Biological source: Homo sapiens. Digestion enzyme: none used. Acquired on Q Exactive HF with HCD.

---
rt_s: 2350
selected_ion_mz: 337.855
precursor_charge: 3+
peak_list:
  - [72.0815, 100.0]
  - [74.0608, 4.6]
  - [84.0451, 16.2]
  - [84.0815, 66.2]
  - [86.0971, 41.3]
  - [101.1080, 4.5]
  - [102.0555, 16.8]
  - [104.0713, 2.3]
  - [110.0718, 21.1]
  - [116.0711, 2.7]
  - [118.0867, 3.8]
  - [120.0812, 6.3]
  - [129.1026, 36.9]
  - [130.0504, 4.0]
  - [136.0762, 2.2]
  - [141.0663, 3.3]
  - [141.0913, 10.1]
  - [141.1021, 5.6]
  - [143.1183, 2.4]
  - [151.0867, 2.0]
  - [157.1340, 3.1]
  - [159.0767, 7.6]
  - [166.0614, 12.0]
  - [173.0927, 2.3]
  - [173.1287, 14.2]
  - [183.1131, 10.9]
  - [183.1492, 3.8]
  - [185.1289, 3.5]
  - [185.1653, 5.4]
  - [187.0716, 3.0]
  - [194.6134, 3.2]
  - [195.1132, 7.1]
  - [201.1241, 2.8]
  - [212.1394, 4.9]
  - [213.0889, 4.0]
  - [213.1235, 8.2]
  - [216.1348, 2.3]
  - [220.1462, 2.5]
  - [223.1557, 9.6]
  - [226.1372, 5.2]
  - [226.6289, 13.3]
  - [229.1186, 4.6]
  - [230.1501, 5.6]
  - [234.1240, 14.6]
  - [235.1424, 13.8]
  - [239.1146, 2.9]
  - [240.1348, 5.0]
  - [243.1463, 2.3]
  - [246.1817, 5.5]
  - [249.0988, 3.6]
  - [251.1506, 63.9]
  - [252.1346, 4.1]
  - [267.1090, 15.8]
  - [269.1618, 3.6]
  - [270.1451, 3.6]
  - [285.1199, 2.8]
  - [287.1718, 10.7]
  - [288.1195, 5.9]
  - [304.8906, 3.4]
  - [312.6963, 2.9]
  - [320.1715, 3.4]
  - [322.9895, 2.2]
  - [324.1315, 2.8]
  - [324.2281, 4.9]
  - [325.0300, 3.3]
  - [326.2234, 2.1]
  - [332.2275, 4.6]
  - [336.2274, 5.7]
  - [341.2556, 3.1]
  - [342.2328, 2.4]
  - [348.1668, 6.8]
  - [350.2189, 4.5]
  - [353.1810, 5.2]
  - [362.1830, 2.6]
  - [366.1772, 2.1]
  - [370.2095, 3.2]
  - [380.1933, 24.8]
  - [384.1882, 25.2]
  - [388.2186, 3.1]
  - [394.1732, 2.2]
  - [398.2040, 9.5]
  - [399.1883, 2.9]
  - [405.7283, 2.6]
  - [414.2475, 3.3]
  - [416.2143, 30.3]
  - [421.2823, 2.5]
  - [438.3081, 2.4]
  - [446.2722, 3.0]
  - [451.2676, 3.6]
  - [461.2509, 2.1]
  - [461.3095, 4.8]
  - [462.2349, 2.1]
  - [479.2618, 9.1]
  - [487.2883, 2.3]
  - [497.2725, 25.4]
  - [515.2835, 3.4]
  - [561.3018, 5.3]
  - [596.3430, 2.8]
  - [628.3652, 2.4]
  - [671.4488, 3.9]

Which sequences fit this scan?
KTGEVLHEV - high

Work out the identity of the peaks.
Imm-V 72.0815, Imm-T 74.0608, Imm-E-18 84.0451, Imm-K-17 84.0815, Imm-L/I 86.0971, a1 101.1080, Imm-E 102.0555, Imm-H 110.0718, y1 118.0867, b2-18 212.1394, b2-17 213.1235, y2-18 229.1186, b2 230.1501, y4-18^2+ 240.1348, b3-18 269.1618, b3-17 270.1451, b3 287.1718, internal-TGE 288.1195, internal-VLH 350.2189, internal-LHE-18 362.1830, y3-18 366.1772, internal-LHE 380.1933, y3 384.1882, a4 388.2186, b4-18 398.2040, b4-17 399.1883, b4 416.2143, y4-18 479.2618, a5 487.2883, y4 497.2725, b5 515.2835, y5 596.3430, b6 628.3652

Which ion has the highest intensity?
For m/z 72.0815, the assignment is Imm-V: the immonium ion of valine.

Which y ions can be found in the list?
y1, y3, y4 and y5.

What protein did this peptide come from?
Zinc finger MYM-type protein 3 (ZMYM3, Q14202), residues 414 to 422.